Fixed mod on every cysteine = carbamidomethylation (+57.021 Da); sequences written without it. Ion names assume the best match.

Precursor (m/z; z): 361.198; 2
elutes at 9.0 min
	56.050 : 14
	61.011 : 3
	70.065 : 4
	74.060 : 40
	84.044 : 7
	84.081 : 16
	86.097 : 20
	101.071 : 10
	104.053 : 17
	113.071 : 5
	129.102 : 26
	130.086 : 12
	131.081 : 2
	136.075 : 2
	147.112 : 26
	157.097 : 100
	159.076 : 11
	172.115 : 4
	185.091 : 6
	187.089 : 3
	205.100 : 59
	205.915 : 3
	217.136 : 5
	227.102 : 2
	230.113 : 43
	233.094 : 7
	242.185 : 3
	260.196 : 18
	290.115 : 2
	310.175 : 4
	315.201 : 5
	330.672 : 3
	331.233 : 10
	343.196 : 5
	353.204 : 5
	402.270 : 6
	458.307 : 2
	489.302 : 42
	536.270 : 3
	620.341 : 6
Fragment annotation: 147.112 is y1 +K, 260.196 is y2 +L, 331.233 is y3 +A, 402.270 is y4 +A, 489.302 is y5 +S, 620.341 is y6 +M, 233.094 is b2 +TM, 129.102 is y1-18, 130.086 is y1-17, 242.185 is y2-18, 74.060 is a1, 205.100 is a2, 131.081 is int SA-28, 159.076 is int SA, 230.113 is int SAA, 290.115 is int MSA, 343.196 is int SAAL, 84.081 is immonium K-17, 86.097 is immonium L/I, 104.053 is immonium M
Putative peptide: TMSAALK (prob. 0.99)
Intensity explained: 66%
Bond coverage: 6 of 6
Protein: Lipoamide acyltransferase component of branched-chain alpha-keto acid dehydrogenase complex, mitochondrial (Dbt, P53395)
Residues: 266-272
Measured neutral mass: 720.381 Da

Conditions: The sample comes from Mus musculus. Sample details: treatment: anti-DBT antibody pull-down. The proteins were cleaved with trypsin. Spectra from Q Exactive, fragmentation method HCD.